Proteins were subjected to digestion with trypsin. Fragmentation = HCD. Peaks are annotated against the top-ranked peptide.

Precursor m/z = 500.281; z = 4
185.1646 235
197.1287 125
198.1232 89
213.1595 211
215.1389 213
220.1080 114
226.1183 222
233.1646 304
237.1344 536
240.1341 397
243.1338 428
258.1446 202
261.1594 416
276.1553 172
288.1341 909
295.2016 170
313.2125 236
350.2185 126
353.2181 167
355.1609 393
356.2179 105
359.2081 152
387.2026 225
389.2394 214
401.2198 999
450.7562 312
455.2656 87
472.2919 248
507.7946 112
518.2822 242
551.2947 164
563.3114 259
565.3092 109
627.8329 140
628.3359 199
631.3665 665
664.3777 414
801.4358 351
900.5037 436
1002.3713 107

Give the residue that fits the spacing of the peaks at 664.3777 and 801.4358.
Gap: 137.0581 | Match: histidine (H) | Residue mass: 137.0589

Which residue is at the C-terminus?
Lysine, written K.

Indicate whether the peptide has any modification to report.
No reportable modification.

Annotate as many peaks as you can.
{"y2 +EK": 276.1553, "y3 +L": 389.2394, "y4 +E": 518.2822, "y5 +L": 631.3665, "b2 +VH": 237.1344, "b3 +L": 350.2185, "b5 +SN": 551.2947, "b6 +I": 664.3777, "b7 +H": 801.4358, "b7++": 401.2198, "b8 +V": 900.5037, "b8++": 450.7562, "b10++ +PQ": 563.3114, "b11++ +E": 627.8329, "y2-H2O": 258.1446, "int. VP": 197.1287, "int. PQ-CO": 198.1232, "int. EI-CO": 215.1389, "int. PQ": 226.1183, "int. EI": 243.1338, "int. PQE": 355.1609, "int. EIL": 356.2179, "b11++ iso1": 628.3359}

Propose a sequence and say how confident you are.
VHLSNIHVPQEILELEK (confidence 0.99)

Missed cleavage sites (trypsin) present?
No missed sites.

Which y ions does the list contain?
y2, y3, y4 and y5.